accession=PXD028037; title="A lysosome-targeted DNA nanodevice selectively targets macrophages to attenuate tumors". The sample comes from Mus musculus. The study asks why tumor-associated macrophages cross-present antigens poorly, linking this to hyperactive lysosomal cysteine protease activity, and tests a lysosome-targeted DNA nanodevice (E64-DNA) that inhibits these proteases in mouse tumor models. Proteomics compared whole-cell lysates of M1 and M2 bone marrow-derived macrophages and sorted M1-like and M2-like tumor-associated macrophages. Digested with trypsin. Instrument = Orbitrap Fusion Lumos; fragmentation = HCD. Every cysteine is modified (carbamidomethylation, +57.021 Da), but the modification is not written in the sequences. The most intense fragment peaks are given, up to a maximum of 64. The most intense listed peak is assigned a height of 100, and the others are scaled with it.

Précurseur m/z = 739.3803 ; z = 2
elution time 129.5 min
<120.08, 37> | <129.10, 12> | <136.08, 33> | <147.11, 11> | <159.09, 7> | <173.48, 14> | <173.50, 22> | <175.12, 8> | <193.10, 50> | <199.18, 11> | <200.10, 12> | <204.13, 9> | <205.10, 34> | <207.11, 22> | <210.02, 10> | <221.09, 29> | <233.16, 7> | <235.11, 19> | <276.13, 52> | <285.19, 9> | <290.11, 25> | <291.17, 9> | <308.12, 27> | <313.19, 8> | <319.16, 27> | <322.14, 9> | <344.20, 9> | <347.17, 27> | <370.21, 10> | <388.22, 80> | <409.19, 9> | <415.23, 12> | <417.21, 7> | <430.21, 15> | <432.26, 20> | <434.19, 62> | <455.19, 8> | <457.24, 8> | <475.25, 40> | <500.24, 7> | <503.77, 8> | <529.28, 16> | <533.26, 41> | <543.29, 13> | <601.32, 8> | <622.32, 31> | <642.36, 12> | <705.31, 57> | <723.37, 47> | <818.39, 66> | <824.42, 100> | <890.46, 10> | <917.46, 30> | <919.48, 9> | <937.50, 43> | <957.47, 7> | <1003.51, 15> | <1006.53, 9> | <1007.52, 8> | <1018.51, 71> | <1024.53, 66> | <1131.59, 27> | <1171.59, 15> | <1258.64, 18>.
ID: FGAALTVLGDVN(+0.98)GDK
P(correct): 98%
Modifications: deamidation on N12
Formula: C65H104N16O23
Calculated mass: 1476.7460 Da
Mass error: +0.0 ppm
Residues whose order the peaks leave open: F1-G2, G9-D10, G13-D14
Marked peaks: 120.08 = imm F, 129.10 = y1-H2O, 147.11 = y1, 200.10 = internal GAA, 205.10 = b2, 276.13 = b3, 313.19 = internal GAAL, 319.16 = y3, 347.17 = b4, 434.19 = y4, 533.26 = y5, 543.29 = b6-H2O, 642.36 = b7-H2O, 705.31 = y7, 818.39 = y8, 917.46 = y9, 1018.51 = y10, 1131.59 = y11